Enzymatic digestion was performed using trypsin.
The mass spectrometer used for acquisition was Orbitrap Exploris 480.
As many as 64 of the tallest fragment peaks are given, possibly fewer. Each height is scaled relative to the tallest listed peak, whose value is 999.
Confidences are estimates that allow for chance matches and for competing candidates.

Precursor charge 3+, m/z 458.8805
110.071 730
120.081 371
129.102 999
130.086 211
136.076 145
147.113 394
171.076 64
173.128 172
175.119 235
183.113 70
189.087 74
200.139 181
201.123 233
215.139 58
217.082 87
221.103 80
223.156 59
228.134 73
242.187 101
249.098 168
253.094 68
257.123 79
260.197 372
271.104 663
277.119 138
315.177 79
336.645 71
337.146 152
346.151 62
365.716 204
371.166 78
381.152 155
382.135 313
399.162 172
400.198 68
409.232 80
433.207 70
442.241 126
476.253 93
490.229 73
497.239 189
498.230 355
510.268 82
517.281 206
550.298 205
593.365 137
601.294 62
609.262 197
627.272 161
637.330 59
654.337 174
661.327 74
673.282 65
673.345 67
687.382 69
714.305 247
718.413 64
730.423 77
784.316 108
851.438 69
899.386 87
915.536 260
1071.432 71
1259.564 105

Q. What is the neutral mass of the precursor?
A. The neutral mass is 1373.620 Da, from (m/z − 1.00728) × 3.

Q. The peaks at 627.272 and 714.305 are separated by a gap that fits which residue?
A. Between the peaks lies a gap of 87.033, matching serine (S), for which the residue mass is 87.032.

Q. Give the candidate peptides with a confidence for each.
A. {"AKFEGQSEVQHD": "secure"}

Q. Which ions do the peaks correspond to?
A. 110.071 [imm. H], 271.104 [y2], 120.081 [imm. F], 498.230 [y4], 382.135 [y3-NH3], 714.305 [y6], 609.262 [y5-H2O], 200.139 [b2], 399.162 [y3], 627.272 [y5], 381.152 [y3-H2O], 476.253 [b4], 899.386 [y8], 661.327 [b6], 183.113 [b2-NH3], 253.094 [y2-H2O]

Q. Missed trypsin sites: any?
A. The missed-cleavage count is 1, with no cut after K2.

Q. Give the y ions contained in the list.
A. y2, y3, y4, y5, y6 and y8.